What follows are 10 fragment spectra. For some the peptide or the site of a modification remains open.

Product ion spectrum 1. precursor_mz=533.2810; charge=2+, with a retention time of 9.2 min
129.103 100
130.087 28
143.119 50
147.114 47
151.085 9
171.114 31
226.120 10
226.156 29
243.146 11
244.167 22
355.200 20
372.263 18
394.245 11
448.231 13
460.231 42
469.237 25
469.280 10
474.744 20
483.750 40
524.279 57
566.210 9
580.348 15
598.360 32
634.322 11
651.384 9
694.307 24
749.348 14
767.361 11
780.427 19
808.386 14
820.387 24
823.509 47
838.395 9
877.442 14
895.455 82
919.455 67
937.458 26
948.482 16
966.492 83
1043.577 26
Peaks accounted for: y1-H2O 129.103, y1-NH3 130.087, a2 143.119, y1 147.114, b2 171.114, internal KP 226.156, y3 372.263, y7^2+ 448.231, b8^2+ 460.231, y8-H2O^2+ 474.744, y8^2+ 483.750, prec-H2O^2+ 524.279, b5 566.210, y5 651.384, b6 694.307, y6 780.427, y7-H2O 877.442, y7 895.455, b8 919.455, y8-H2O 948.482, y8 966.492
Peptide call: VADEEKPKK + a sodium ion in place of a proton (+21.982 Da) (site open)
ID confidence: 0.90
Other candidates: n/a

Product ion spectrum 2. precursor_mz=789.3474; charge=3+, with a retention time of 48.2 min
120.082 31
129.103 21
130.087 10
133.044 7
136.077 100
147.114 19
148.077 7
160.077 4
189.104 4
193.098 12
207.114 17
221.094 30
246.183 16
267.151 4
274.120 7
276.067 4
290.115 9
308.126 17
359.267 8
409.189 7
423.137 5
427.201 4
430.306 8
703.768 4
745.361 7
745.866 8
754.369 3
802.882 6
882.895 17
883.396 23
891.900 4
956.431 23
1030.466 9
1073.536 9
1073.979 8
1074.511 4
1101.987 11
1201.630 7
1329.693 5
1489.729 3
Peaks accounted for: none made
Peptide call: no confident match

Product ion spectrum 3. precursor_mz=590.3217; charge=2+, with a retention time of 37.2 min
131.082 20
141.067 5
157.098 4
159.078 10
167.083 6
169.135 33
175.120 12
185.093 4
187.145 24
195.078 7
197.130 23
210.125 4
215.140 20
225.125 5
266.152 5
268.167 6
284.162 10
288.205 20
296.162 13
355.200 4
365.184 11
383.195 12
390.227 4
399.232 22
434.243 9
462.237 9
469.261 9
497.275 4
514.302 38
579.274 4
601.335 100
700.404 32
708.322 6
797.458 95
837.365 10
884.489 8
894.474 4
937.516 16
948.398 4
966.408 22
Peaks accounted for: internal AS-CO 131.082, internal AS-H2O 141.067, internal SP-CO 157.098, internal AS 159.078, internal SP-H2O 167.083, y1 175.120, internal SP 185.093, a2 197.130, b2 225.125, internal SPV-H2O 266.152, a3 268.167, internal SPV 284.162, y2 288.205, b3 296.162, a4 355.200, b4-H2O 365.184, b4 383.195, y7-H2O^2+ 390.227, y7^2+ 399.232, b5-H2O 462.237, y9-H2O^2+ 469.261, y4-NH3 497.275, y4 514.302, y5 601.335, y6 700.404, y7 797.458, y8 884.489, y9-H2O 937.516
Peptide call: (-18.01)-ELASPVSPELR
ID confidence: 0.65
Other candidates: n/a

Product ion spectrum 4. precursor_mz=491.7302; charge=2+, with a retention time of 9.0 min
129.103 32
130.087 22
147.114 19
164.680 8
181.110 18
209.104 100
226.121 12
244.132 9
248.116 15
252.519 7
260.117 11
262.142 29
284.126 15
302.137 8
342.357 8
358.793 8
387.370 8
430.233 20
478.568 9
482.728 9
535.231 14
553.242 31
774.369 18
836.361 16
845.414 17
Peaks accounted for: y1-H2O 129.103, y1-NH3 130.087, y1 147.114, a2 181.110, b2 209.104, y2-H2O 244.132, b3-H2O 260.117, y2 262.142, internal PAD 284.126, y4 430.233, prec-H2O^2+ 482.728, b6-H2O 535.231, b6 553.242, y8 774.369, b9 836.361, y9 845.414
Peptide call: HAS(-18.01)TSSPADK
ID confidence: 0.45
Other candidates: HAST(-18.01)SSPADK 0.20; HASTS(-18.01)SPADK 0.10; HASTSS(-18.01)PADK 0.10
The site of the modification is ambiguous.

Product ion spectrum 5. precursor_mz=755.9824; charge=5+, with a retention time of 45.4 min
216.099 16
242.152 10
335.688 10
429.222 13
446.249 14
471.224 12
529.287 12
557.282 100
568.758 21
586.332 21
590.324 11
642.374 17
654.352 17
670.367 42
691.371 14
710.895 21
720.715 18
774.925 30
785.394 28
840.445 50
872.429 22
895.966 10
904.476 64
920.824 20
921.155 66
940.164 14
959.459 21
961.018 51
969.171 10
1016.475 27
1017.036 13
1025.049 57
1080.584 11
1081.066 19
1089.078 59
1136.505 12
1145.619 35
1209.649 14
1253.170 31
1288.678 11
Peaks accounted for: internal SQ 216.099, internal QL 242.152, b7^2+ 335.688, b5 429.222, b10-H2O^2+ 471.224, a6 529.287, b6 557.282, y10^2+ 590.324, a7 642.374, y11^2+ 654.352, b7 670.367, y12^2+ 710.895, y13^2+ 774.925, b8 785.394, y14^2+ 840.445, b9 872.429, y15-NH3^2+ 895.966, y15^2+ 904.476, y24^3+ 920.824, b10 959.459, y16^2+ 961.018, b11 1016.475, y17^2+ 1025.049, y18^2+ 1089.078, y19^2+ 1145.619, y20^2+ 1209.649, y21^2+ 1253.170, y22^2+ 1288.678
Peptide call: RSAGGQLN(+0.98)SSGPSASQLQQLQMQLQLERQHAQAAR
ID confidence: 0.90
Other candidates: n/a
Matched intensity: 78%
Bond coverage: 20 of 34
Stretches of unproven order: R1-G5, P12-S13, L26-R35

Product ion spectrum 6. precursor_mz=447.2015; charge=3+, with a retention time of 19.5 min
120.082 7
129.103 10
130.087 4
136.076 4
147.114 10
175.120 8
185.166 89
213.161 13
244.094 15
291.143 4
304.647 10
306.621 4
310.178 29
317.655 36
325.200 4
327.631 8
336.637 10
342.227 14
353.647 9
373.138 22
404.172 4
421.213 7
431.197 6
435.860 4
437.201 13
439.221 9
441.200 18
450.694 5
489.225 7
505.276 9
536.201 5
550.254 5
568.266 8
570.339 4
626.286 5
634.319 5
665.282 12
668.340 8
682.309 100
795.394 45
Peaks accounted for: y1 175.120, b3 325.200, y6-H2O^2+ 327.631, y6^2+ 336.637, prec-H2O^3+ 441.200, y8^2+ 450.694, y5 505.276, b6 668.340
Peptide call: APRDLDESSGVR with a calcium ion in place of two protons (+37.947 Da); the site is not settled
ID confidence: 0.40
Other candidates: n/a

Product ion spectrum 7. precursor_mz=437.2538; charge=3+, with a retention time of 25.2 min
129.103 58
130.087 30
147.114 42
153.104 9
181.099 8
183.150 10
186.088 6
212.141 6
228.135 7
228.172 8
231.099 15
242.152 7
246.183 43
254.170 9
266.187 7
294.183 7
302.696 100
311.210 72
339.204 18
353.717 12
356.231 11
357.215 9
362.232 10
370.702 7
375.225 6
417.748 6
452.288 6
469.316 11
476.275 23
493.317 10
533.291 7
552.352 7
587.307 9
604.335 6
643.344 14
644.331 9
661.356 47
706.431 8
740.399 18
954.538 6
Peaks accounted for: y1-H2O 129.103, y1-NH3 130.087, y1 147.114, internal T(-18.01)P-CO 153.104, internal T(-18.01)P 181.099, internal GQ 186.088, internal VQ 228.135, b2 228.172, internal TE 231.099, internal QL 242.152, y2 246.183, internal LT(-18.01)P 294.183, b3-NH3 339.204, b7^2+ 353.717, b3 356.231, y3-H2O 357.215, y7-H2O^2+ 370.702, y3 375.225, b8^2+ 417.748, b4-NH3 452.288, b4 469.316, y4 476.275, y10-NH3^2+ 533.291, b5 552.352, y5-NH3 587.307, y5 604.335, y6-H2O 643.344, y6-NH3 644.331, y6 661.356, b7 706.431, y7-H2O 740.399, y9 954.538
Peptide call: KVQLT(-18.01)PGQTEVK
ID confidence: 0.50
Other candidates: n/a

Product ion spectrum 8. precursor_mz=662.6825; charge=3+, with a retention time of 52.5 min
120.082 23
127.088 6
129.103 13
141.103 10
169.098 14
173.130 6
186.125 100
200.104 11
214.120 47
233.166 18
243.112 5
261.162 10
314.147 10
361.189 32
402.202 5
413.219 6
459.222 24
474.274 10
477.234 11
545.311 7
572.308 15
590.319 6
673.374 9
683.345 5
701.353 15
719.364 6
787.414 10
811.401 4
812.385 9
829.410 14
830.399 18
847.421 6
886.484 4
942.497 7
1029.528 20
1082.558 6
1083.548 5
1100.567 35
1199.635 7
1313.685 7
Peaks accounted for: none made
Peptide call: no confident match

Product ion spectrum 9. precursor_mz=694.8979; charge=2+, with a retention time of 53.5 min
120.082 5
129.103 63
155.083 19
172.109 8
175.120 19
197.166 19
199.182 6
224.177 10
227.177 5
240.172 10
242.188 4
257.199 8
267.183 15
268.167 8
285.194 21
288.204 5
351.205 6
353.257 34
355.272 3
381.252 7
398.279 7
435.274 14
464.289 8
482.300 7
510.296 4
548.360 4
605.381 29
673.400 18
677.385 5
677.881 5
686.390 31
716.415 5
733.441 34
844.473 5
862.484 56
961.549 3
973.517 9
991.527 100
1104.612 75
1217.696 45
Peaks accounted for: immonium F 120.082, b1 172.109, y1 175.120, internal LL-CO 199.182, internal LL 227.177, a2 257.199, b2-H2O 267.183, b2-NH3 268.167, b2 285.194, y2 288.204, b3-NH3 381.252, b3 398.279, y3 435.274, b4-NH3 510.296, y4 548.360, y5 605.381, prec-NH3^2+ 686.390, y6-NH3 716.415, y6 733.441, y7-H2O 844.473, y7 862.484, y8-H2O 973.517, y8 991.527, y9 1104.612, y10 1217.696
Peptide call: (+43.01)-KLLEEQGIFLR
ID confidence: 0.90
Other candidates: n/a
Matched intensity: 71%
Bond coverage: 10 of 10
Stretches of unproven order: none

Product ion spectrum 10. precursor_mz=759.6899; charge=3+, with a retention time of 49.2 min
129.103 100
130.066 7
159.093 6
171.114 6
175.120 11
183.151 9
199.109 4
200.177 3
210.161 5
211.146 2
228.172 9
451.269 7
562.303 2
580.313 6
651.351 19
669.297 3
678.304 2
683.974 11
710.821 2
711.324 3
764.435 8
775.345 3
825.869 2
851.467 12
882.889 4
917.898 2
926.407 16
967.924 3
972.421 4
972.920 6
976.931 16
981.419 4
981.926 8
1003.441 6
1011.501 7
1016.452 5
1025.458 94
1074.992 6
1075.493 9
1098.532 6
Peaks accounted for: immonium W 159.093, internal PT-CO 171.114, y1 175.120, internal PT 199.109, a2 200.177, b2-H2O 210.161, b2-NH3 211.146, b2 228.172, y3 451.269, y4-H2O 562.303, y4 580.313, y5 651.351, y18^3+ 683.974, y6 764.435, y13^2+ 775.345, y14^2+ 825.869, y7 851.467, y15^2+ 882.889, y16-NH3^2+ 917.898, y16^2+ 926.407, y17-H2O^2+ 967.924, y17^2+ 976.931, y8 1011.501, y18-H2O^2+ 1016.452, y18^2+ 1025.458, y19^2+ 1074.992, y19^2+ M+1 1075.493, y9 1098.532
Peptide call: KVPTSNTEGGWSC(+57.02)SLAEYIR + a sodium ion in place of a proton (+21.982 Da) (site open)
ID confidence: 0.90
Other candidates: n/a

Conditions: Protein cleavage by trypsin. Instrument used: Orbitrap Exploris 480. Fragmentation used: HCD.